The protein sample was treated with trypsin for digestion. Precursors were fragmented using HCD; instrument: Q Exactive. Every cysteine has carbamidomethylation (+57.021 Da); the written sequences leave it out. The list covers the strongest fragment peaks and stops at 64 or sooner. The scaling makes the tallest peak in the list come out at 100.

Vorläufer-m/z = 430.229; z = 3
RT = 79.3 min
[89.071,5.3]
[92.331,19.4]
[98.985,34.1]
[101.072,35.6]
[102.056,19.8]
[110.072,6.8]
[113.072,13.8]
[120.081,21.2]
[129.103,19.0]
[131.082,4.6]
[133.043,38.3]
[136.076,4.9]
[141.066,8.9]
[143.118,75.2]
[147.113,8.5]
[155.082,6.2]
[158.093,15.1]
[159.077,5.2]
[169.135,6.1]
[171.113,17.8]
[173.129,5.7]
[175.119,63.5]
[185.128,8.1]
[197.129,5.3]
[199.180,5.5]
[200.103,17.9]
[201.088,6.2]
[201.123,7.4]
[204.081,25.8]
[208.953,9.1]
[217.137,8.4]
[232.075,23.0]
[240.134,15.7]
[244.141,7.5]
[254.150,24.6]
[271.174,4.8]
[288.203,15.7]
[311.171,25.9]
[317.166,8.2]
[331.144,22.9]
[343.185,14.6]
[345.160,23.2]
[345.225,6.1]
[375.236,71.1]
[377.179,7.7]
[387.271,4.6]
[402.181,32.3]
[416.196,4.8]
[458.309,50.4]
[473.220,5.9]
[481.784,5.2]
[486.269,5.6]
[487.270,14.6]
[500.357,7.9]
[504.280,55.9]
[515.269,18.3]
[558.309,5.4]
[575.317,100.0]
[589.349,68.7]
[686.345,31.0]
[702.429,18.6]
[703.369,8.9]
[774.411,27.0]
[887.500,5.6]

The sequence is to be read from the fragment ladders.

Precursor m/z = 430.229, charge = 3+, neutral mass = 1287.665 Da.

y series | from C-terminus | start H2O + H+ (19.018):
y1 175.119: +156.101 = R
y2 288.203: +113.084 = L/I
y3 375.236: +87.033 = S
y4 504.280: +129.044 = E
y5 575.317: +71.037 = A
y6 703.369: +128.052 = Q
y7 774.411: +71.042 = A
y8 887.500: +113.089 = L/I
From the final y ion to the full peptide (MH+): 401.17 = a gap of unknown composition

With a proton (1.007) as the starting point, the b ladder from the N-terminus reads:
b2 171.113: +170.106 = a gap (could be A + V, or G + L/I, in either order)
b3 331.144: +160.031 = C(+57.02)
b4 402.181: +71.037 = A
b5 515.269: +113.088 = L/I

These singly charged ions give only part of the sequence: <170.106>CALAQAESLR. I and L are not distinguished.

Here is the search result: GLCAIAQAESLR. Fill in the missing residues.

- GL: calculated 170.106, observed 170.106
Peptide mass: 1287.661 Da (calculated).

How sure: 0.99
Labelled peaks: {"175.119": "y1", "288.203": "y2", "375.236": "y3", "504.280": "y4", "575.317": "y5", "703.369": "y6", "774.411": "y7", "887.500": "y8", "171.113": "b2", "331.144": "b3", "402.181": "b4", "515.269": "b5", "158.093": "y1-NH3", "271.174": "y2-NH3", "486.269": "y4-H2O", "686.345": "y6-NH3", "343.185": "y6-H2O++", "143.118": "a2", "487.270": "a5", "173.129": "int. SL-CO", "185.128": "int. AI", "200.103": "int. AQ", "201.088": "int. AE", "201.123": "int. SL", "204.081": "int. CA-CO", "232.075": "int. CA", "345.160": "int. LCA", "416.196": "int. CAIA", "101.072": "immonium Q", "102.056": "immonium E", "133.043": "immonium C(cam)"}